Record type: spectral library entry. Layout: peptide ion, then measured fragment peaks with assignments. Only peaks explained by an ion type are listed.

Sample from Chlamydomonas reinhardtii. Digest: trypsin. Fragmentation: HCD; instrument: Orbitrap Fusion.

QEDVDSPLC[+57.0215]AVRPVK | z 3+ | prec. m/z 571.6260
129.102	24	y1-H2O
147.113	16	y1
258.108	18	b2
415.239	18	y7++
499.335	20	y4
520.307	47	y9++
565.623	100	p-H2O+++
612.332	22	y11-H2O++
621.337	54	y11++
656.253	22	b6-H2O
669.441	36	y6
670.871	21	y12++
671.375	21	y12++ M+1
812.445	18	y7-NH3
829.471	71	y7
1039.611	23	y9
Probability: 99%

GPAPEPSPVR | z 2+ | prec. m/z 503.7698
127.087	29	a2
155.082	29	b2
175.119	12	y1
208.108	6	b3-H2O
226.118	30	b3
391.214	59	y7++
555.325	100	y5
684.368	14	y6
781.420	72	y7
852.456	10	y8
Probability: 99%

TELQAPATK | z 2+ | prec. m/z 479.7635
129.102	16	y1-H2O
130.086	6	y1-NH3
203.102	100	a2
231.098	74	b2
248.160	13	y2
270.144	15	int(PAT)
299.171	11	y6-H2O++
364.717	12	y7++
416.250	53	y4
487.287	56	y5
615.347	48	y6
728.431	76	y7
Probability: 99%

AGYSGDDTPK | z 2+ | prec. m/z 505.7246
136.076	100	Y immonium
244.165	33	y2
460.240	13	y4
461.201	9	y9-H2O++
632.289	34	y6
701.311	11	y7-H2O
719.320	61	y7
882.385	10	y8
939.407	16	y9
Probability: 99%

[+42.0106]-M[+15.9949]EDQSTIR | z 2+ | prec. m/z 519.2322
162.058	9	a1
175.119	15	y1
190.053	77	b1
255.097	4	b2-CH4SO
288.203	6	y2
355.125	4	int(EDQ-H2O)
370.124	4	b3-CH4SO
373.135	4	int(EDQ)
389.250	7	y3
476.282	17	y4
487.232	21	p-CH4SO++
586.331	4	y5-H2O
587.315	9	y5-NH3
604.341	33	y5
719.368	27	y6
830.402	15	y7-H2O
848.410	100	y7
Probability: 99%